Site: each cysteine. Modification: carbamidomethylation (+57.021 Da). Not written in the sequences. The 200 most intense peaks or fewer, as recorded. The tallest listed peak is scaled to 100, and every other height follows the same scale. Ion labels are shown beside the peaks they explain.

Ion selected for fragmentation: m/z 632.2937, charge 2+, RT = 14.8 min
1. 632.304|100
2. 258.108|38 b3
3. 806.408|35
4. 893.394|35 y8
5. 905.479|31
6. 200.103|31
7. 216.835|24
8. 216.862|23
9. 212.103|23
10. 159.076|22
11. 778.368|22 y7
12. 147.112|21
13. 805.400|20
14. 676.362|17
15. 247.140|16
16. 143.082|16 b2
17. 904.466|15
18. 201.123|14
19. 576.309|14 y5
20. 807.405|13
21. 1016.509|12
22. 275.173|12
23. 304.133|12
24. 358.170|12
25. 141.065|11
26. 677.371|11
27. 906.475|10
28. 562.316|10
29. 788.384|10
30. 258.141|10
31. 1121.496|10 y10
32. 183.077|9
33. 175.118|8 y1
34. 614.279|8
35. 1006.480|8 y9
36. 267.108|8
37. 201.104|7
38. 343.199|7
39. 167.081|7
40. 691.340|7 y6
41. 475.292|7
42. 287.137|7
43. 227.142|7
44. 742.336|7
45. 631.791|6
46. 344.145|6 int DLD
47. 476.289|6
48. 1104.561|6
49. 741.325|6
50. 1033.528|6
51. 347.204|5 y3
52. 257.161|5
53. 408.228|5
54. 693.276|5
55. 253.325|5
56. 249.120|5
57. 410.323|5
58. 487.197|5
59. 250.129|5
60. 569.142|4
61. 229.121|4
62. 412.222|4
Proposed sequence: AADLDSDQTATR (near certain)
Modified residues: none
Matched intensity: 20%
Bonds covered: 8 of 11
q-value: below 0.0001
Protein's organism: Bos taurus
Observed mass: 1262.573 Da
Order not shown by the fragments: Q8-T9, A10-T11
Probable second peptide in the scan: ASAQVENSSLQK/2 at m/z 631.32, with 147.112 y1, 159.076 b2, 275.173 y2, 358.170 b4, 562.316 y5, 676.362 y6, 805.400 y7, 904.466 y8

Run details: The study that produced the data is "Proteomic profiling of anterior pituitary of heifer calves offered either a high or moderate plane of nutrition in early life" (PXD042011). The sample originates from Bos taurus. Experimental condition: material: anterior pituitary; time: 21 weeks of age. Protein digestion was performed with trypsin. Acquired on Q Exactive HF with HCD.